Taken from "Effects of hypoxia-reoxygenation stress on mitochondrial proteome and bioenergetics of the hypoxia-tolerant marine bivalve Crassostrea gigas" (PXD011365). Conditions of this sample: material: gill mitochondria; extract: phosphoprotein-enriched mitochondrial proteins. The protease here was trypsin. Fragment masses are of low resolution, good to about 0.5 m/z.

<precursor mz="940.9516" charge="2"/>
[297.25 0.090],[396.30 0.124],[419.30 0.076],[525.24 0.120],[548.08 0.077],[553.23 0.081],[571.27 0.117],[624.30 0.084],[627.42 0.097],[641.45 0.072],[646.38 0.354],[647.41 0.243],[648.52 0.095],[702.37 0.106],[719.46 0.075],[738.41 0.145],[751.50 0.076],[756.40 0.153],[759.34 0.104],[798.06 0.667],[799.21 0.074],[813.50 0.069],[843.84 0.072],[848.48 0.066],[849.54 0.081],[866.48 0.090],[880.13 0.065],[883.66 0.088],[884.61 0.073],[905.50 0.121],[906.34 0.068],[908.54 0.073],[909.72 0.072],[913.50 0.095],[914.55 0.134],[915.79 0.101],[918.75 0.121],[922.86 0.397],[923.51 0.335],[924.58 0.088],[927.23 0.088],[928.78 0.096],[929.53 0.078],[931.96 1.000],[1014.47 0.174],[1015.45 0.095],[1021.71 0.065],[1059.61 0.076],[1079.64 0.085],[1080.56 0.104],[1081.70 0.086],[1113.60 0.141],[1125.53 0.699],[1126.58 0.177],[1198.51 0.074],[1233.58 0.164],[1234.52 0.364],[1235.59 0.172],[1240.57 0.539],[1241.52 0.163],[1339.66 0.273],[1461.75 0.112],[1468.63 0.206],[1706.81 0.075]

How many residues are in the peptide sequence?
16 residues long.

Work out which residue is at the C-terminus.
Lysine, written K.

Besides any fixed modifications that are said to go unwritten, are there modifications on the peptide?
No, there is none to report.

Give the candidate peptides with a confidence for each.
QGQVEVDPTNFIQDYK (near certain)

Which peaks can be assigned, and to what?
precursor-H2O^2: 931.96
y(9): 1125.53
y(10): 1240.57
y(11): 1339.66
y(12): 1468.63
y(9) 13C: 1126.58
y(10) 13C: 1241.52
b(7): 756.40
b(7)-H2O: 738.41
b(4)-NH3: 396.30
b(5)-NH3: 525.24
b(3)-NH3: 297.25
b(6)-NH3: 624.30
y(4): 553.23
a(15): 1706.81
b(11)-NH3: 1198.51
b(6): 641.45
y(6): 813.50
y(14)^2: 848.48

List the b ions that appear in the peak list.
b6 and b7.

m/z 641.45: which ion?
The peak at m/z 641.45 is b(6): the first 6 residues (QGQVEV), charge 1+.

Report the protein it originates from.
Cilia- and flagella-associated protein 43 (CGI_10003145, K1PDE1), residues 1548 to 1563; number of other genes with the same peptide: 3.